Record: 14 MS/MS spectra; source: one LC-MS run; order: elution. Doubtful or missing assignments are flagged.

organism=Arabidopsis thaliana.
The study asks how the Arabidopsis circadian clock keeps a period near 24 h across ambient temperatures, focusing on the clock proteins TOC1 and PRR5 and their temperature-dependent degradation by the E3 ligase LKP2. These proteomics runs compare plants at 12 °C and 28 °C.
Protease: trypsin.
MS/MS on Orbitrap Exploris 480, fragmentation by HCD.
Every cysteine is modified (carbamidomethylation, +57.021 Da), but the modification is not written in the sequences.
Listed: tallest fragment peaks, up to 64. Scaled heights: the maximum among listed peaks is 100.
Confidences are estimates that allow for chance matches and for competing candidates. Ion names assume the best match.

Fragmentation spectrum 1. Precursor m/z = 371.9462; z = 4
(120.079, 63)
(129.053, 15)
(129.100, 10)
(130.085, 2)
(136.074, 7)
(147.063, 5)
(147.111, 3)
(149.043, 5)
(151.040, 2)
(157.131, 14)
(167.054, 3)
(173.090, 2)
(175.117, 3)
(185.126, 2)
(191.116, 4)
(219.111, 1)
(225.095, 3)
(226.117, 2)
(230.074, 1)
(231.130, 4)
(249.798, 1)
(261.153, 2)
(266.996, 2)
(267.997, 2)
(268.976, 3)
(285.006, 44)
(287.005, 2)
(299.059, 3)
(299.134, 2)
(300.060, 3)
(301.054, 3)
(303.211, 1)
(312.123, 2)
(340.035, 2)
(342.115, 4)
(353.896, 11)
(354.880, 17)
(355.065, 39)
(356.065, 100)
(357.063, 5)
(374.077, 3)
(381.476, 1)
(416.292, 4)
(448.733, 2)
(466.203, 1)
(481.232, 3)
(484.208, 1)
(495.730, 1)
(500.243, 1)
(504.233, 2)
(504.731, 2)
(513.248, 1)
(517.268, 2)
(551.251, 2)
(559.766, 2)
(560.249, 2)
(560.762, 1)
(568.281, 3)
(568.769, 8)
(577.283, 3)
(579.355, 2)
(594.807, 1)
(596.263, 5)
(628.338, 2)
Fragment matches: 147.111 -> y1 | 261.153 -> y2 | 517.268 -> y4 | 448.733 -> y7^2 | 513.248 -> y8^2 | 577.283 -> y9^2 | 219.111 -> b2 | 129.100 -> y1-18 | 130.085 -> y1-17 | 500.243 -> y4-17 | 628.338 -> y5-17 | 568.281 -> y9-18^2 | 568.769 -> y9-17^2 | 191.116 -> a2 | 120.079 -> Imm-F
Match: FAIQEHNKQQNK
Confidence: 0.99
Precursor error: +1.7 ppm
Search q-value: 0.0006
Protein: Cysteine proteinase inhibitor 3 (CYS3, Q41906)
Species: Arabidopsis thaliana

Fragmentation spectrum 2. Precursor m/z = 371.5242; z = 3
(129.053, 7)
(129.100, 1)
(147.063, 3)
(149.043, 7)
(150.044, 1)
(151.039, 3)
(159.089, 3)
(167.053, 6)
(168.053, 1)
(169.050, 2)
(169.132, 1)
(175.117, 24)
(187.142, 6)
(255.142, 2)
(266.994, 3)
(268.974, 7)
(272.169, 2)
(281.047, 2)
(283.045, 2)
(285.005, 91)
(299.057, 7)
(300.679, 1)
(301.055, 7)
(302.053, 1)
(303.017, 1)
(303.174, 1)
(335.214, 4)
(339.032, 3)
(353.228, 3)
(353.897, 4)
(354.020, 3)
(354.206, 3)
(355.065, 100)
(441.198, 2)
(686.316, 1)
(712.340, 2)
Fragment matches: 175.117 -> y1 | 303.174 -> y2 | 712.340 -> y6 | 441.198 -> y7-17^2 | 187.142 -> a2 | 159.089 -> Imm-W
Match: TLWGSQHQR
Confidence: 0.90
Precursor error: -1.4 ppm
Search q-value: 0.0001

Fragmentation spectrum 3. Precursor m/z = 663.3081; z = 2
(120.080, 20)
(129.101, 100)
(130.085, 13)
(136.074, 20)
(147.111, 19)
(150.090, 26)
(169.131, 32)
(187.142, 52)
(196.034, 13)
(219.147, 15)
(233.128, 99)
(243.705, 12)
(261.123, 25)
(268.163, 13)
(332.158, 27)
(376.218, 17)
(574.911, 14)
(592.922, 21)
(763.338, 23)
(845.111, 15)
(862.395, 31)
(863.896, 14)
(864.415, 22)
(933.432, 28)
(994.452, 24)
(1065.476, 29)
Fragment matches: 147.111 -> y1 | 376.218 -> y4 | 994.452 -> y9 | 1065.476 -> y10 | 261.123 -> b2 | 332.158 -> b3 | 129.101 -> y1-18 | 130.085 -> y1-17 | 268.163 -> b3-64 | 233.128 -> a2
Match: M[Oxidation]IATQEEMSAAK
Confidence: 0.90
Precursor error: +1.0 ppm
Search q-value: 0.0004
Protein: NADH dehydrogenase [ubiquinone] 1 beta subcomplex subunit 7 (At2g02050, Q9SKC9)
Species: Arabidopsis thaliana

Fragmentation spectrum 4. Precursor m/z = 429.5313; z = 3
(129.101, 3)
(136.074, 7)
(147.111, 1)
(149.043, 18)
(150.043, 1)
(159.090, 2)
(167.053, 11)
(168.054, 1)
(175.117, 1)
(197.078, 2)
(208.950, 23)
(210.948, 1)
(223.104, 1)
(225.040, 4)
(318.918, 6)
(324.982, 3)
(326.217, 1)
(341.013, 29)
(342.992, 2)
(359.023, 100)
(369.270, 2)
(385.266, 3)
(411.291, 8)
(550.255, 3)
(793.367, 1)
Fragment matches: 175.117 -> y1 | 550.255 -> y4 | 223.104 -> a2 | 136.074 -> Imm-Y | 159.090 -> Imm-W
Match: YSGWDKPYDR
Confidence: 0.60
Close rivals: another sequence or form, probability 0.40

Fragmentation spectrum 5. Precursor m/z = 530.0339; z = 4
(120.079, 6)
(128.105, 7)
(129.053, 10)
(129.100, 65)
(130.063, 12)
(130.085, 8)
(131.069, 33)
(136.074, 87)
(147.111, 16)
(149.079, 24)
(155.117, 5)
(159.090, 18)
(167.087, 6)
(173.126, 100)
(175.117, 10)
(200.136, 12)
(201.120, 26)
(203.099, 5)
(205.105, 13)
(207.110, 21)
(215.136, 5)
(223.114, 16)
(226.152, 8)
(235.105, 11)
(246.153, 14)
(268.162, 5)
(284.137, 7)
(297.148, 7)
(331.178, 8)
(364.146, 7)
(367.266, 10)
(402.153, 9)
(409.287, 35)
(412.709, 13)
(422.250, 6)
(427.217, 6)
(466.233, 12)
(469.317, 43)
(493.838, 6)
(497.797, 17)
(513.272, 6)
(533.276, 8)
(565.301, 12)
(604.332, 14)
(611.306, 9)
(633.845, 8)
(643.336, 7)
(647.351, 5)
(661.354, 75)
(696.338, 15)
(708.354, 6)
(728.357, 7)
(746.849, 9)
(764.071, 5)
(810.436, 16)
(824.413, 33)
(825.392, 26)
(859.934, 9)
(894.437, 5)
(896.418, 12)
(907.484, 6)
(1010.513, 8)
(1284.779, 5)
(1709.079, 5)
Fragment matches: 147.111 -> y1 | 604.332 -> y5 | 661.354 -> y6 | 331.178 -> y6^2 | 824.413 -> y7 | 412.709 -> y7^2 | 746.849 -> y14^2 | 201.120 -> b2 | 129.100 -> y1-18 | 130.085 -> y1-17 | 643.336 -> y6-18 | 173.126 -> a2 | 136.074 -> Imm-Y | 159.090 -> Imm-W
Match: TVAKPKGPSGSPWYGSDRVK
Confidence: 0.90
Precursor error: -0.0 ppm
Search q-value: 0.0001
Likely also present: YAEMVYAGR, charge 2, m/z 530.25; its peaks: 175.117 -> y1 | 235.105 -> b2 | 364.146 -> b3 | 466.233 -> y4 | 565.301 -> y5 | 696.338 -> y6 | 896.418 -> y8

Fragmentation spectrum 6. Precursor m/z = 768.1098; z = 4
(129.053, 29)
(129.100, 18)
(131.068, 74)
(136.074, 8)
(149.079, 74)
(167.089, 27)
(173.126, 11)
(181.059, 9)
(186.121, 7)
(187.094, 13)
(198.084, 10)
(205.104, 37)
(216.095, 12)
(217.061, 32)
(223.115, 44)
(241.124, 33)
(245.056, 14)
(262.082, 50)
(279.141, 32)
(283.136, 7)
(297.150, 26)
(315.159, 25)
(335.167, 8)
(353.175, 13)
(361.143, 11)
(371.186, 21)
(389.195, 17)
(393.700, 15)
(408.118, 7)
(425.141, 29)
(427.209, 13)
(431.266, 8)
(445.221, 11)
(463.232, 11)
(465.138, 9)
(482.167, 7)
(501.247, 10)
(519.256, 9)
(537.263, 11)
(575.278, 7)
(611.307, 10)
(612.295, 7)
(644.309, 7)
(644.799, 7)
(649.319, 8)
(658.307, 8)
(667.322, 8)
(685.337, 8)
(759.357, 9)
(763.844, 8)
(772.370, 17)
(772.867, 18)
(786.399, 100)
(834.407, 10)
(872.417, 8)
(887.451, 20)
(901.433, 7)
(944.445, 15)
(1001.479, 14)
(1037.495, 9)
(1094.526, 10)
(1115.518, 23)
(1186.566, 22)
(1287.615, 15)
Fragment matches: 431.266 -> y3 | 786.399 -> y6 | 393.700 -> y6^2 | 887.451 -> y7 | 1001.479 -> y8 | 501.247 -> y8^2 | 1115.518 -> y9 | 1186.566 -> y10 | 1287.615 -> y11 | 644.309 -> y11^2 | 772.370 -> y15^2 | 872.417 -> y17^2 | 944.445 -> y19^2 | 1094.526 -> y22^2 | 262.082 -> b2 | 425.141 -> b3 | 482.167 -> b4 | 763.844 -> b15^2 | 129.100 -> y1-18 | 198.084 -> b2-64 | 245.056 -> b2-17 | 361.143 -> b3-64 | 408.118 -> b3-17 | 465.138 -> b4-17 | 216.095 -> int GAS | 136.074 -> Imm-Y | 772.867 -> y15^2 iso1
Match: M[Oxidation]NYGASLEDGKSGSIGGAATANNTPEEQRK
Confidence: 0.90
Precursor error: -0.1 ppm
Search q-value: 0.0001

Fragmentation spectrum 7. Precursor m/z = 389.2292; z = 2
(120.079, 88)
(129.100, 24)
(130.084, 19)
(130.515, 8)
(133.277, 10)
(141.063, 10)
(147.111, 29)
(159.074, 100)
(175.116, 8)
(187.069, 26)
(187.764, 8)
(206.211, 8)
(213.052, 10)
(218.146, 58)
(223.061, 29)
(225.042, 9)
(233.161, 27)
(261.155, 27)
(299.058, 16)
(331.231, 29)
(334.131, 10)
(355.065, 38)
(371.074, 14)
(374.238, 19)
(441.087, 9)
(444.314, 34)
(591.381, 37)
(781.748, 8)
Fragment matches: 147.111 -> y1 | 218.146 -> y2 | 331.231 -> y3 | 444.314 -> y4 | 591.381 -> y5 | 187.069 -> b2 | 334.131 -> b3 | 129.100 -> y1-18 | 130.084 -> y1-17 | 159.074 -> a2 | 233.161 -> int FL-28 | 261.155 -> int FL | 374.238 -> int FLL | 120.079 -> Imm-F
Match: DAFLLAK
Confidence: 0.99
Precursor error: +0.8 ppm
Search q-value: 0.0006

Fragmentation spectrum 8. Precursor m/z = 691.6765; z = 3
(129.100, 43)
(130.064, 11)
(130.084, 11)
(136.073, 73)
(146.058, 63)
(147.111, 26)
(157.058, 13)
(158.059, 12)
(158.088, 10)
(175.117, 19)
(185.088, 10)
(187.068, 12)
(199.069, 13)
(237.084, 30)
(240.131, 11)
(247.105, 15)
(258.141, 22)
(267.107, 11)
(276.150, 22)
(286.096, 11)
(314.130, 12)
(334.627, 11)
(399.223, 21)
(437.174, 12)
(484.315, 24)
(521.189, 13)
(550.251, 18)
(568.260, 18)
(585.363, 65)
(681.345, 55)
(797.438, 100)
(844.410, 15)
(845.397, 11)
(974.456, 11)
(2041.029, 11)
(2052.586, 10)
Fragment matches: 175.117 -> y1 | 484.315 -> y4 | 585.363 -> y5 | 797.438 -> y7 | 399.223 -> y7^2 | 267.107 -> b2 | 568.260 -> b5 | 681.345 -> b6 | 844.410 -> b7 | 158.088 -> y1-17 | 437.174 -> b4-18 | 550.251 -> b5-18 | 314.130 -> int SEP | 136.073 -> Imm-Y
Match: EHSTIIYESSEPDTPLVR
Confidence: 0.90
Precursor error: +0.7 ppm
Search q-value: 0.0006

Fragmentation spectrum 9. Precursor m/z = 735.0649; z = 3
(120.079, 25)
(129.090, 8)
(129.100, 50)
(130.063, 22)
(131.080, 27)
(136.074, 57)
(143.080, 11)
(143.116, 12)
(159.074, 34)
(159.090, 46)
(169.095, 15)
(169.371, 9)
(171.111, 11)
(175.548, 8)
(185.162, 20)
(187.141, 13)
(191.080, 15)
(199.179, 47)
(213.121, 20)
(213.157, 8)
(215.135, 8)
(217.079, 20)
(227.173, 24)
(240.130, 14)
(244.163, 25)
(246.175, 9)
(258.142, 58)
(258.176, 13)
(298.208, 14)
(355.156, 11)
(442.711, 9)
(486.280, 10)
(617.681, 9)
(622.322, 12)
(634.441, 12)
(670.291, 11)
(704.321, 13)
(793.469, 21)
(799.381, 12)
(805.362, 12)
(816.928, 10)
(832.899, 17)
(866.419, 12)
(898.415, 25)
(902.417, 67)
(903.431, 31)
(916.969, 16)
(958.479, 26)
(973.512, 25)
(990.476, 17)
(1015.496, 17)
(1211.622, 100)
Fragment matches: 704.321 -> y7 | 805.362 -> y8 | 902.417 -> y9 | 1015.496 -> y10 | 1211.622 -> y12 | 916.969 -> y18^2 | 973.512 -> y19^2 | 159.074 -> b2 | 258.142 -> b3 | 442.711 -> y9-18^2 | 240.130 -> b3-18 | 131.080 -> a2
Match: SAVLNSLIGHPVLPTGENGATR
Confidence: 0.90
Precursor error: -1.3 ppm
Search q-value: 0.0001

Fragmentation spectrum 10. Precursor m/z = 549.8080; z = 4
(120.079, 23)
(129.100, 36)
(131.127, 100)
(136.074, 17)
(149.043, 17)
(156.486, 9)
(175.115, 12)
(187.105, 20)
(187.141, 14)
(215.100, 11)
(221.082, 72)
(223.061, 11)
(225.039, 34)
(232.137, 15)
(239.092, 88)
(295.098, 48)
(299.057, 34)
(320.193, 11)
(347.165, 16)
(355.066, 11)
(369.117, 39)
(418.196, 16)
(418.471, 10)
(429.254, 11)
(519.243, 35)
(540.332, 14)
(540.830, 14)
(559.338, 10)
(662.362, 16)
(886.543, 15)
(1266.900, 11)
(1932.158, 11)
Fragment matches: 175.115 -> y1 | 232.137 -> y2 | 347.165 -> y3 | 418.196 -> y4 | 519.243 -> y5 | 662.362 -> b12^2 | 120.079 -> Imm-F
Match: KIFKVDDHIGVAIAGLTADGR
Confidence: 0.90
Precursor error: -1.5 ppm
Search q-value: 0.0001

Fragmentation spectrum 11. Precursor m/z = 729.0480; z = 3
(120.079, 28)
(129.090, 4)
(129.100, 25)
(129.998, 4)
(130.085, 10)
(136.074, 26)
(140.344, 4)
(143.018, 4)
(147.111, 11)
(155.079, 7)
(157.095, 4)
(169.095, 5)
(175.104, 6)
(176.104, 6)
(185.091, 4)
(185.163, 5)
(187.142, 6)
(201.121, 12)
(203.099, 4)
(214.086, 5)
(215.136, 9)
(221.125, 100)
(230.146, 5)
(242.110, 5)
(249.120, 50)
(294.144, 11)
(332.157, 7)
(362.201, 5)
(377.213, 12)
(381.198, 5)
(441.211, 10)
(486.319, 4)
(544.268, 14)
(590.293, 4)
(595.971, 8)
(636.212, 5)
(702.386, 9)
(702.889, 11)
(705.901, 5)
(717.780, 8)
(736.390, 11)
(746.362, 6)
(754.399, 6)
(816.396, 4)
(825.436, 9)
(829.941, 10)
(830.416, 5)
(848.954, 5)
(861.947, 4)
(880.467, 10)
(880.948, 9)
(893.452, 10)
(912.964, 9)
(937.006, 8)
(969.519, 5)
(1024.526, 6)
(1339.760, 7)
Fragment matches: 147.111 -> y1 | 294.144 -> y2 | 441.211 -> y3 | 736.390 -> y6 | 702.386 -> y12^2 | 861.947 -> y15^2 | 249.120 -> b2 | 362.201 -> b3 | 129.100 -> y1-18 | 130.085 -> y1-17 | 230.146 -> y2-64 | 377.213 -> y3-64 | 1339.760 -> y12-64 | 829.941 -> y15-64^2 | 221.125 -> a2 | 169.095 -> int AP | 175.104 -> int TT-28 | 185.091 -> int TT-18 | 187.142 -> int LT-28 | 201.121 -> int IS | 203.099 -> int TT | 215.136 -> int LT | 590.293 -> int PVVFM[Oxidation] | 120.079 -> Imm-F | 702.889 -> y12^2 iso1
Match: TFLTTM[Oxidation]APVISRDPVVFM[Oxidation]K
Confidence: 0.90
Precursor error: -4.6 ppm
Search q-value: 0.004

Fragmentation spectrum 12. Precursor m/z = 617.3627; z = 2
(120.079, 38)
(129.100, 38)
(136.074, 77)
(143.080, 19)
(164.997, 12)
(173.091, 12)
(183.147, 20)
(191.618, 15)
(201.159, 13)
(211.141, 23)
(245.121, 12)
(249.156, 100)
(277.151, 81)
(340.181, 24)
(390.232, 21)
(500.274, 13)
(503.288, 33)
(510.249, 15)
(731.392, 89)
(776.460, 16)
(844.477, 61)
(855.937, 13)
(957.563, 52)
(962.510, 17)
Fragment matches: 503.288 -> y5 | 731.392 -> y7 | 844.477 -> y8 | 957.563 -> y9 | 277.151 -> b2 | 390.232 -> b3 | 245.121 -> y2-17 | 249.156 -> a2 | 136.074 -> Imm-Y
Match: LYLIDLGLASR
Confidence: 0.90
Precursor error: -1.6 ppm
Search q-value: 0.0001

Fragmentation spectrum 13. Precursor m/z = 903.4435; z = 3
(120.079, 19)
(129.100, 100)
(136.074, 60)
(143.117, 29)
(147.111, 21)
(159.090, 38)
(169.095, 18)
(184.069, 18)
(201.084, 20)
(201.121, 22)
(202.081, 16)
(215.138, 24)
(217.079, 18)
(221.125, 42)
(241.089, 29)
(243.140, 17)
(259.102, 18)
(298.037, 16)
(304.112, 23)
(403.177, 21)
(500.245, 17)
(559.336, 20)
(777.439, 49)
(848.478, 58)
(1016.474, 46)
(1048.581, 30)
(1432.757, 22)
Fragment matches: 147.111 -> y1 | 559.336 -> y5 | 777.439 -> y7 | 848.478 -> y8 | 1048.581 -> y10 | 304.112 -> b3 | 403.177 -> b4 | 1016.474 -> b10 | 129.100 -> y1-18 | 201.121 -> y2-17 | 120.079 -> Imm-F
Match: STDVKSPTAEVDDDAESLAFAVELAK
Confidence: 0.90
Precursor error: +0.4 ppm
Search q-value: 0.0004

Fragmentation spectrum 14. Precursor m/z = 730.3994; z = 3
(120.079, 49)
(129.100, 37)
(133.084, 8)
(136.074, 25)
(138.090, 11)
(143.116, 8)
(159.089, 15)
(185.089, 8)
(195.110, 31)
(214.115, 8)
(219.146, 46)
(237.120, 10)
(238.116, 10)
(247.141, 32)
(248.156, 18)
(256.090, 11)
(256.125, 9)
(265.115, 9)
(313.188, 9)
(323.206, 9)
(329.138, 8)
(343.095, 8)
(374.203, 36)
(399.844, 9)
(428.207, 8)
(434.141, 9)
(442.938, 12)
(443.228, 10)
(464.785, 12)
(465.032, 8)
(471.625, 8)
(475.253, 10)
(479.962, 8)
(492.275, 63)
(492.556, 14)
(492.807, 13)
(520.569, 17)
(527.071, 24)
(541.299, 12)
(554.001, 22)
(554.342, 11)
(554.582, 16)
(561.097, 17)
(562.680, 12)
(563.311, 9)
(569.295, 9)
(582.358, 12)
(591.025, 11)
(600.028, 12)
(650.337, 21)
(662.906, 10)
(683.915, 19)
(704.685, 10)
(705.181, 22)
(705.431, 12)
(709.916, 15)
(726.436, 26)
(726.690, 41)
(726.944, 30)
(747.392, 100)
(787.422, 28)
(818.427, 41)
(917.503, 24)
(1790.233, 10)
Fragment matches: 248.156 -> y2 | 492.275 -> y4 | 563.311 -> y5 | 650.337 -> y6 | 747.392 -> y7 | 374.203 -> y7^2 | 818.427 -> y8 | 917.503 -> y9 | 247.141 -> b2 | 475.253 -> b4 | 787.422 -> b7 | 129.100 -> y1-18 | 219.146 -> a2 | 238.116 -> int APS-18 | 256.125 -> int APS | 329.138 -> int DVN | 428.207 -> int DVNV | 120.079 -> Imm-F
Match: FVLDVNVIDGTVVAPSAPFTK
Confidence: 0.90
Precursor error: -0.7 ppm
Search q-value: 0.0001